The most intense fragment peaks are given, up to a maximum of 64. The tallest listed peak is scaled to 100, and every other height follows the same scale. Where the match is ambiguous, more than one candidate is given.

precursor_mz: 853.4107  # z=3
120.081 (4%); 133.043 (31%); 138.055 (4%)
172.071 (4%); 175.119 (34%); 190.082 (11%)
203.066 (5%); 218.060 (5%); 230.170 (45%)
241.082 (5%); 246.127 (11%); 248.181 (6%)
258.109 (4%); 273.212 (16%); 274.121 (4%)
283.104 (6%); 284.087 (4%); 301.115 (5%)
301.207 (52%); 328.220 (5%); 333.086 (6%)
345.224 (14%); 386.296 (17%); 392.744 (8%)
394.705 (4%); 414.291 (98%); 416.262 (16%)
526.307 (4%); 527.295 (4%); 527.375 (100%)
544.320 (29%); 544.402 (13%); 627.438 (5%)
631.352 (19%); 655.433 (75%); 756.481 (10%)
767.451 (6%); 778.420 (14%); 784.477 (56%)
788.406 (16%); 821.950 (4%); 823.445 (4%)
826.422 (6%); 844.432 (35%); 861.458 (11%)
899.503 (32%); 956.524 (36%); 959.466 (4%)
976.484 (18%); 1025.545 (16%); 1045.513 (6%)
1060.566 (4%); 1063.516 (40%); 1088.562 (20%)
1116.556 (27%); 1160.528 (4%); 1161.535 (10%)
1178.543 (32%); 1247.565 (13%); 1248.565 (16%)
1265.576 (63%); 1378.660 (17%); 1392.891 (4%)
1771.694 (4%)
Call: (+229.16)-AILQEN(+0.98)GC(+57.02)LSDSDM(+15.99)FSQAGLR (0.99)
Modified residues: a TMT 6/10/11-plex tag on the N-terminus, deamidation on N6, carbamidomethylation on C8 and oxidation on M14 | Monoisotopic mass: 2557.1991 Da | Backbone bonds with an ion: 14 of 20 | Order not fixed by the main ion series: L9-M14, G19-L20
Peak annotations: y1 = 175.119, y3 = 345.224, y4 = 416.262, y5 = 544.320, y6 = 631.352, y7 = 778.420, b1 = 301.207, b2 = 414.291, b3 = 527.375, b4 = 655.433, b5 = 784.477, b6 = 899.503, b7 = 956.524, b8 = 1116.556, y5-NH3 = 527.295, y8-CH4SO = 861.458, y9-CH4SO = 976.484, y10-CH4SO = 1063.516, y11-CH4SO = 1178.543, y12-CH4SO = 1265.576, y13-CH4SO = 1378.660, b5-NH3 = 767.451, a1 = 273.212, a2 = 386.296, a4 = 627.438, a5 = 756.481, a8 = 1088.562, int(SD) = 203.066, int(GC(+57.02)) = 218.060, int(C(+57.02)L-CO) = 246.127, int(QE) = 258.109, int(C(+57.02)L) = 274.121, int(N(+0.98)GC(+57.02)) = 333.086, Imm-F = 120.081, Imm-C(cam) = 133.043, tag ion = 230.170

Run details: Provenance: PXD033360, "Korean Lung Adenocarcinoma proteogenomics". Sample species: Homo sapiens. Conditions of this sample: material: lung tissue; clinical group: never-smoker lung adenocarcinoma without EGFR or ALK alteration; extract: tryptic peptides, high-pH reversed-phase fraction, global proteome; fraction: 6. Cleaved with trypsin. These are HCD spectra acquired on Q Exactive.